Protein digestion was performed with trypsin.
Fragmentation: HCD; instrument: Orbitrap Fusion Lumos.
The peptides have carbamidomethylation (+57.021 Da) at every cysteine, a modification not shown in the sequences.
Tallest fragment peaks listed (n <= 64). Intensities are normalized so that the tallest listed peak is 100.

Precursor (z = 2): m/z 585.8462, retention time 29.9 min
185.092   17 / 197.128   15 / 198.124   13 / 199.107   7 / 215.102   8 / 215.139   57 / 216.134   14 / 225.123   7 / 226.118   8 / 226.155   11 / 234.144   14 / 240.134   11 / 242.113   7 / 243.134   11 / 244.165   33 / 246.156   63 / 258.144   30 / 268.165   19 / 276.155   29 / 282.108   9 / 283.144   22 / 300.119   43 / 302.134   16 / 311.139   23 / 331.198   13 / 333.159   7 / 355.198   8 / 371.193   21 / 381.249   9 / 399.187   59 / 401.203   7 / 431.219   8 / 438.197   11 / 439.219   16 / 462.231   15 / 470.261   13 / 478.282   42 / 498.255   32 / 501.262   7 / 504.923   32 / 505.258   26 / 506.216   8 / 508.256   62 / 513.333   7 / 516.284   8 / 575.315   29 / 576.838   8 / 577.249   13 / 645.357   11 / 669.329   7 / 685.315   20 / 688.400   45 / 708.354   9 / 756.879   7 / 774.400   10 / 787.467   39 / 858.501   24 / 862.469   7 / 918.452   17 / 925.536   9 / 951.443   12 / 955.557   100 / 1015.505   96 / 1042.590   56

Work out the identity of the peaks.
b(2)-H2O = 198.12 | b(2)-NH3 = 199.11 | b(2) = 216.13 | y(2) = 246.16 | internal-PAV = 268.17 | internal-SPAV = 355.20 | internal-PAVL = 381.25 | internal-LTDA = 401.20 | y(4) = 462.23 | y(9)++ = 478.28 | y(5) = 575.32 | parent-H2O++ = 576.84 | y(6) = 688.40 | y(7) = 787.47 | y(8) = 858.50 | b(9) = 925.54 | y(9) = 955.56 | y(10) = 1042.59

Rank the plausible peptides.
- KSPAVLLTDAR 99%

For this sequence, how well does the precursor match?
theoretical_mz=585.8457; error=+0.9 ppm.